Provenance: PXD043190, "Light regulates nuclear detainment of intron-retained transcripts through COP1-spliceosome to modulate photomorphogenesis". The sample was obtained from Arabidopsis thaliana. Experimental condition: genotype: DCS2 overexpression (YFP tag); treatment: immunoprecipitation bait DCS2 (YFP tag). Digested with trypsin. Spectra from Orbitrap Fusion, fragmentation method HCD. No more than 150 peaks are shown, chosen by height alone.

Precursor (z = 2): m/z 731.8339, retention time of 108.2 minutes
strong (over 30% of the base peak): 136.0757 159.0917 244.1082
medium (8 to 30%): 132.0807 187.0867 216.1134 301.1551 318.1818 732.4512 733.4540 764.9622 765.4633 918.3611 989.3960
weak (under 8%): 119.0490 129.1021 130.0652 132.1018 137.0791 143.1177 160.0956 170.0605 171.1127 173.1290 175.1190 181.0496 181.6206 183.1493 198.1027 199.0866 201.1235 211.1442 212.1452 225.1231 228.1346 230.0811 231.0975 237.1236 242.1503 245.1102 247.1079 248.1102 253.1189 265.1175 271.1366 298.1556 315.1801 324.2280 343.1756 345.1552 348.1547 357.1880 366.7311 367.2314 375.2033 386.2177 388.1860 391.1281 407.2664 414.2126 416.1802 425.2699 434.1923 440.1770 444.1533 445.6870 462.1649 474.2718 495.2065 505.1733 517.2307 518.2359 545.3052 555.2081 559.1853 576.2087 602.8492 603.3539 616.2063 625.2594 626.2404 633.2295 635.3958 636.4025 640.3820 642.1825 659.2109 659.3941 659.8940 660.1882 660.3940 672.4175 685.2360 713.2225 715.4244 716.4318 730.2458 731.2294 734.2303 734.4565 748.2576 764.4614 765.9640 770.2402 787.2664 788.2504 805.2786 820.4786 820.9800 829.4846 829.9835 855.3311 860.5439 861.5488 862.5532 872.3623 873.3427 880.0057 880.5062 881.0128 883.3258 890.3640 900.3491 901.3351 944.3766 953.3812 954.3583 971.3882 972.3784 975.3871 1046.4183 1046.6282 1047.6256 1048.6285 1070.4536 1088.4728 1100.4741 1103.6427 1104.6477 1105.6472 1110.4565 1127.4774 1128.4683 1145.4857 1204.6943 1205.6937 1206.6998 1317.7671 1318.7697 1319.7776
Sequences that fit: {"AGSMDNGDGIAVGWL": 0.99}
PTMs: none
Elemental formula: C62H95N17O22S
Calculated monoisotopic mass: 1461.6558 Da
Share of listed intensity explained: 30%
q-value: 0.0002
Source protein: Photosystem II CP47 reaction center protein (psbB, P56777)
Specificity: one end was not made by the enzyme
Order taken from the database: A1-D5
Matched peaks: 132.1018 y1, 318.1818 y2, 375.2033 y3, 474.2718 y4, 545.3052 y5, 462.1649 b5, 576.2087 b6, 633.2295 b7, 748.2576 b8, 805.2786 b9, 918.3611 b10, 989.3960 b11, 1088.4728 b12, 1145.4857 b13, 444.1533 b5-H2O, 559.1853 b6-NH3, 616.2063 b7-NH3, 787.2664 b9-H2O, 788.2504 b9-NH3, 900.3491 b10-H2O, 901.3351 b10-NH3, 971.3882 b11-H2O, 972.3784 b11-NH3, 1070.4536 b12-H2O, 1127.4774 b13-H2O, 890.3640 a10, 228.1346 int(AVG), 242.1503 int(GIA), 343.1756 int(VGW), 391.1281 int(GSMD), 414.2126 int(AVGW), 159.0917 Imm-W, 160.0956 Imm-W iso1